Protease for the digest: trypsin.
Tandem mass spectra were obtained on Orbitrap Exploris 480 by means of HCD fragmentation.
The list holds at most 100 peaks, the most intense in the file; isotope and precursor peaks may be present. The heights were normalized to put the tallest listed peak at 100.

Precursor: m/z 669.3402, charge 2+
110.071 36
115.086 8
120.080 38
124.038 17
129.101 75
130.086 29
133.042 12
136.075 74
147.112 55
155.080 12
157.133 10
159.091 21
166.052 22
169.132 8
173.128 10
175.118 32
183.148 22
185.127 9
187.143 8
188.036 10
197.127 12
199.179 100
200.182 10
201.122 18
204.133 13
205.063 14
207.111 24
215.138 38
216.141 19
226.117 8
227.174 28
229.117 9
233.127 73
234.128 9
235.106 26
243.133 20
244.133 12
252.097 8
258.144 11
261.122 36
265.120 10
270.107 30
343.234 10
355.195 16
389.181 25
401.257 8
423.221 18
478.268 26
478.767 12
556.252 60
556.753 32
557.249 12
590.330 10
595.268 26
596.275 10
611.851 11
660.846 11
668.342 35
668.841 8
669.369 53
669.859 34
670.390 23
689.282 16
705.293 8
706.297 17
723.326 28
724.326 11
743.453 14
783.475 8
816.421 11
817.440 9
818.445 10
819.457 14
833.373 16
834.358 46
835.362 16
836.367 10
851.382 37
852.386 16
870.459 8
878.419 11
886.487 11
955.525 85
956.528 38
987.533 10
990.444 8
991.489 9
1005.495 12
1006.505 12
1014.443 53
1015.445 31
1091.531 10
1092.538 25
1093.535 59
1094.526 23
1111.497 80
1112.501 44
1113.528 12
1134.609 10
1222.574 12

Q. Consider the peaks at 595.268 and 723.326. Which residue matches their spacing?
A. With a residue mass of 128.059, glutamine (Q) matches the gap of 128.058.

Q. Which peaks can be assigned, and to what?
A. 147.112: y1 +K | 423.221: y3 +FE | 595.268: y5 +GD | 723.326: y6 +Q | 851.382: y7 +Q | 1014.443: y8 +Y | 1111.497: y9 +P | 556.252: y9 2+ | 227.174: b2 +IL | 129.101: y1-H2O | 130.086: y1-NH3 | 258.144: y2-H2O | 706.297: y6-NH3 | 833.373: y7-H2O | 834.358: y7-NH3 | 199.179: a2 | 389.181: int. PYQ | 689.282: int. PYQQGD | 120.080: F immonium | 136.075: Y immonium | 200.182: a2 isotope | 556.753: y9 2+ isotope | 596.275: y5 isotope | 724.326: y6 isotope | 835.362: y7-NH3 isotope | 836.367: y7-NH3 2nd isotope | 852.386: y7 isotope | 1015.445: y8 isotope | 1112.501: y9 isotope

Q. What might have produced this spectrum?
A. ILPYQQGDFEK
Confidence: confident

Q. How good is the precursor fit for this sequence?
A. Theoretical m/z = 669.3404, thus error = -0.4 ppm.